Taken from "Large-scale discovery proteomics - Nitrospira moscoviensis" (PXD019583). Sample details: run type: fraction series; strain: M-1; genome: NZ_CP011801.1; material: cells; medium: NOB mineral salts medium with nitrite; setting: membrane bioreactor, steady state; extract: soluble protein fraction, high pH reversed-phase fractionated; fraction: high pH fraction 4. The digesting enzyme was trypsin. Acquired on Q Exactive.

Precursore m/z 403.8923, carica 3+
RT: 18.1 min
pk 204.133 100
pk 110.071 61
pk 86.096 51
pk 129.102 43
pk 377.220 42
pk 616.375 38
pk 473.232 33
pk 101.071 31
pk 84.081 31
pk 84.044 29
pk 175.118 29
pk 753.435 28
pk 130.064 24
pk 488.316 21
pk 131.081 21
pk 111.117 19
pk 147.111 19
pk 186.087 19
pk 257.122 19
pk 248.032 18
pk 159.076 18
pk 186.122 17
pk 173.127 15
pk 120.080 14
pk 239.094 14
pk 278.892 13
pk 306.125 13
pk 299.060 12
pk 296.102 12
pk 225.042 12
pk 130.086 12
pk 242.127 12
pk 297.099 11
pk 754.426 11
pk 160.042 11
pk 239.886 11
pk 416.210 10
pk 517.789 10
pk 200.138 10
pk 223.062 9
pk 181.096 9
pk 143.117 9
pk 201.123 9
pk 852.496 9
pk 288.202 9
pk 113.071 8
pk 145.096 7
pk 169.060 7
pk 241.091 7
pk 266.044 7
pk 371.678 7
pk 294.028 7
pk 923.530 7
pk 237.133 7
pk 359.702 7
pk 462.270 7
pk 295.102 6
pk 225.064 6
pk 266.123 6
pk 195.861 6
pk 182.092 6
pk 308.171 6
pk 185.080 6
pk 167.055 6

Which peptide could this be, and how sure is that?
TGQAVHQSLLR 0.99

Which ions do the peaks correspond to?
imm(H) (110.07), imm(L/I) (86.10), y6++ (377.22), y5 (616.38), imm(Q) (101.07), imm(Q-NH3) (84.04), y1 (175.12), y6 (753.44), y4 (488.32), a2 (131.08), int(GQA) (257.12), b2 (159.08), y9-NH3++ (517.79), y7 (852.50), y2 (288.20), y8 (923.53), y8++ (462.27), int(AVH) (308.17)